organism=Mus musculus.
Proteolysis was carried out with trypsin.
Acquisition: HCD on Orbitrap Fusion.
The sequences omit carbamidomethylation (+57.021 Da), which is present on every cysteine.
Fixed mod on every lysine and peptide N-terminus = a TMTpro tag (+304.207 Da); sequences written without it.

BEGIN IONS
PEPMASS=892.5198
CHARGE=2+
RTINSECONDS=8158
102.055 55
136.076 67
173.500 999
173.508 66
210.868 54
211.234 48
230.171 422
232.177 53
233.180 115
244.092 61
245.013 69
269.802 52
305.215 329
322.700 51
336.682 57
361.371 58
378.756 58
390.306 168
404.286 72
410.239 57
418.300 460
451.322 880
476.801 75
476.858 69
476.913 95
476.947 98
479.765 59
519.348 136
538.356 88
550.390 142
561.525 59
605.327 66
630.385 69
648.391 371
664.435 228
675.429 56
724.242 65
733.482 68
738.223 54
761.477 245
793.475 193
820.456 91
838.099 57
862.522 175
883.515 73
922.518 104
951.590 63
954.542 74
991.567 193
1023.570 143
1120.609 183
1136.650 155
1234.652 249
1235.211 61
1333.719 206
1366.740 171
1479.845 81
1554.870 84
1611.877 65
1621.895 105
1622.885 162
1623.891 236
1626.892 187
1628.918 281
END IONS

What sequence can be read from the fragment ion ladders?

The precursor appears at m/z 892.5198 with charge 2+; its neutral mass is 1783.025 Da.

y ions: C-terminus first, starting mass water plus a proton (19.018):
y1 451.322: +432.304 = K(+304.21)
y2 550.390: +99.068 = V
y3 664.435: +114.045 = N
y4 793.475: +129.040 = E
y5 922.518: +129.043 = E
y6 1023.570: +101.052 = T
y7 1136.650: +113.080 = L/I
y9 1366.740: +230.090 = possibly E + T, or M + V (order not shown)
Last y ion to whole peptide (MH+): 417.29 = L/I with the terminal +304.21

In the b series, reading runs from the N-terminus and begins at a proton (1.007):
b1 418.300: +417.293 = L/I with the terminal +304.21
b2 519.348: +101.048 = T
b3 648.391: +129.043 = E
b4 761.477: +113.086 = L/I
b5 862.522: +101.045 = T
b6 991.567: +129.045 = E
b7 1120.609: +129.042 = E
b8 1234.652: +114.043 = N
b9 1333.719: +99.067 = V
Mass difference, last b ion to MH+ minus H2O: 432.30 = K(+304.21)

With a calculated mass of 1783.022 Da, ITELTEENVK is the matched peptide. Telling L from I takes more than these masses.

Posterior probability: 0.99
Fragment ions: y1 = 451.32; y2 = 550.39; y3 = 664.44; y4 = 793.48; y5 = 922.52; y6 = 1023.57; y7 = 1136.65; y9 = 1366.74; b1 = 418.30; b2 = 519.35; b3 = 648.39; b4 = 761.48; b5 = 862.52; b6 = 991.57; b7 = 1120.61; b8 = 1234.65; b9 = 1333.72; b3-H2O = 630.39; a1 = 390.31; a4 = 733.48; prec-H2O^2 = 883.52; internal-EN = 244.09; E immonium = 102.06; cleaved tag = 305.22